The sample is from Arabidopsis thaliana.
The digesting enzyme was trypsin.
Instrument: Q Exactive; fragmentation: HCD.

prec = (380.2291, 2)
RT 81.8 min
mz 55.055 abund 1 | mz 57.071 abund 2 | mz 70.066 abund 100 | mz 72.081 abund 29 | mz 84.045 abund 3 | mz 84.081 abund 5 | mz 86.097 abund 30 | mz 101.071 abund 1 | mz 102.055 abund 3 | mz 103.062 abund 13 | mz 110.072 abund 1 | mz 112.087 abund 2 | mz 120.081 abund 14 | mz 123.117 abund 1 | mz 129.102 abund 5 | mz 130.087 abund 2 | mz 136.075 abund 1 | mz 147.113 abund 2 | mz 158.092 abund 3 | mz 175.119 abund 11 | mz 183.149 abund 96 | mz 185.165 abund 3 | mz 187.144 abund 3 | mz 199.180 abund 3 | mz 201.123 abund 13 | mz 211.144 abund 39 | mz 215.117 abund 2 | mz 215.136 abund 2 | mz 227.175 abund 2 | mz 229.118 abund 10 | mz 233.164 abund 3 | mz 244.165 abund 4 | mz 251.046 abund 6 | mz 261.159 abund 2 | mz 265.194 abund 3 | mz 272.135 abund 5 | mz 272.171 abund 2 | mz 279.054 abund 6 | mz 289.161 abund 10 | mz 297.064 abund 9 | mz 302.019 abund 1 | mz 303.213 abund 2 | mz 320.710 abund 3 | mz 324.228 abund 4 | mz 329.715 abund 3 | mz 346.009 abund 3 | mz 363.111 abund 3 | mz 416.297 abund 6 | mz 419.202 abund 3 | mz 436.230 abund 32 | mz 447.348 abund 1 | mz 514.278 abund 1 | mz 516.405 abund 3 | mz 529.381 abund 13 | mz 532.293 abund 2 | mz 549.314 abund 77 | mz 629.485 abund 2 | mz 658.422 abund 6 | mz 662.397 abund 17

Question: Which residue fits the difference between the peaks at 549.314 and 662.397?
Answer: With a residue mass of 113.084, leucine or isoleucine (L/I) matches the gap of 113.083.

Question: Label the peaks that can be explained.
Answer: 175.119 y1 | 289.161 y3 | 436.230 y4 | 549.314 y5 | 662.397 y6 | 211.144 b2 | 324.228 b3 | 158.092 y1-NH3 | 272.135 y3-NH3 | 419.202 y4-NH3 | 183.149 a2 | 199.180 internal IL-CO | 227.175 internal IL | 233.164 internal LF-CO | 261.159 internal LF | 70.066 P immonium | 86.097 L/I immonium | 112.087 R-NH3 immonium | 120.081 F immonium

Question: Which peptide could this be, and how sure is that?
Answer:
#1 PILFGGR, probability 98%

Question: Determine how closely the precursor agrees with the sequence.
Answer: The theoretical m/z is 380.2292, which gives an error of -0.3 ppm.

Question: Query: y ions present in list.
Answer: y1, y3, y4, y5 and y6.

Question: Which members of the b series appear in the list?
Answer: b2 and b3.